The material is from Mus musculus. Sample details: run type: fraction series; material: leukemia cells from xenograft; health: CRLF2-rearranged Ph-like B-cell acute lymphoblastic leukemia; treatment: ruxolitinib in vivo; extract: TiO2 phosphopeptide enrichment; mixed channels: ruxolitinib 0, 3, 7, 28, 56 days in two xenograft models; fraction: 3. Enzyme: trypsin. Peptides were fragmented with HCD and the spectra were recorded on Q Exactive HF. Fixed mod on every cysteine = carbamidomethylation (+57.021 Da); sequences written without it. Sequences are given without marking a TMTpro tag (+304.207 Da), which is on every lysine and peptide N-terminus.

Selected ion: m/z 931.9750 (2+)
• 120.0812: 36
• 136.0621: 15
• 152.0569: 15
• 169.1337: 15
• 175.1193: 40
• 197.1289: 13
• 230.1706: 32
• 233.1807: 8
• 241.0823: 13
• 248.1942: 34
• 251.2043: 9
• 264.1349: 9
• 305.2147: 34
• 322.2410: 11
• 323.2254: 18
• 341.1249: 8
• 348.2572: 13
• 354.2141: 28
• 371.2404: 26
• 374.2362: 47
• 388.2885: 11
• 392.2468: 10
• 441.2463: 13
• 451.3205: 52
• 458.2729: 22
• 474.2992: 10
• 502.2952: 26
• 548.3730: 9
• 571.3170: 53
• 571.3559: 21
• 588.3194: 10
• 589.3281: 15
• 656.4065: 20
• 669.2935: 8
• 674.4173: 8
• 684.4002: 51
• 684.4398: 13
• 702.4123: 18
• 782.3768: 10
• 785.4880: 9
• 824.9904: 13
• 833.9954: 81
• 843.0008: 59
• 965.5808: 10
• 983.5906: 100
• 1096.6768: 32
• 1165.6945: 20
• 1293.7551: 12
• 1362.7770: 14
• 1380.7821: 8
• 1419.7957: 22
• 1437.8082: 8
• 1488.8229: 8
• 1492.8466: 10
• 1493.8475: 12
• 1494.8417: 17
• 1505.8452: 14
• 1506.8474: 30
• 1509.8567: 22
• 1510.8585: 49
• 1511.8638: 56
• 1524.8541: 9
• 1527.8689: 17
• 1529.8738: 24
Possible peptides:
1. S[Phospho]QS[Phospho]LPTTLLSPVR 95%
2. S[Phospho]QSLPT[Phospho]TLLSPVR 5%
The fragments leave the site open.
Modified residues: phosphorylation on S1 and phosphorylation on S3
Chemical formula: C69[13C]7H134N18[15N]2O29P2
Cleavages seen: 8 of 12
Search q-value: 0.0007
Taxon: Mus musculus
Precursor neutral mass: 1861.935 Da
Stretches of unproven order: S1-S3, P5-T6, P11-V12
Assigned peaks (first sequence):
ion	m/z
y1+	175.1193
y3+	371.2404
y4+	458.2729
y5+	571.3559
y6+	684.4398
y7+	785.4880
y9+	983.5906
y10+	1096.6768
y3-NH3+	354.2141
y4-NH3+	441.2463
y9-H2O+	965.5808
y11-H3PO4+	1165.6945
y12-H3PO4+	1293.7551
b2-H3PO4+	502.2952
b3-H3PO4+	669.2935
b4-H3PO4+	782.3768
intact tag	305.2147